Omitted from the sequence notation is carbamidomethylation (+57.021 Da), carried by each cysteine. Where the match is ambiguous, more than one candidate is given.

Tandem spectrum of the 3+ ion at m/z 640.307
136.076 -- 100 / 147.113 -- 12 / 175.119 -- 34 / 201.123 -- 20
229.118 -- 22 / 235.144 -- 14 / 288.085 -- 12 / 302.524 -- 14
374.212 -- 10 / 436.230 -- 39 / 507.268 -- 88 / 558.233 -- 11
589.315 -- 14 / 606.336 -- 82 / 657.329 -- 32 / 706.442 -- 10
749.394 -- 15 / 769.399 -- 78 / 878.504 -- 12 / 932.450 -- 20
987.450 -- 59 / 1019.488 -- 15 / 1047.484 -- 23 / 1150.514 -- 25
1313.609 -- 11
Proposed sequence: IRDTGNSQDYYVAFNR
Confidence in the match: 0.99
PTMs: none | Formula: C83H123N25O28 | Intensity explained: 74% | Backbone bonds with an ion: 8 of 15 | Protein match: Uncharacterized protein (CAUS1442_LOCUS2442, A0A7R9ZK29) | Position in protein: 13-28 | Organism: Craspedostauros australis
Peak annotations: immonium Y 136.076; y(1) 175.119; y(3) 436.230; y(4) 507.268; y(5)-NH3 589.315; y(5) 606.336; b(6) 657.329; y(6) 769.399; b(9) 987.450; y(8) 1047.484; b(10) 1150.514

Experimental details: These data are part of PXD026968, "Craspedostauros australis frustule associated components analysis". Sample species: Craspedostauros australis. Experimental condition: material: frustule (cell wall) extract. Digestion protease: trypsin. Data were collected on Q Exactive HF.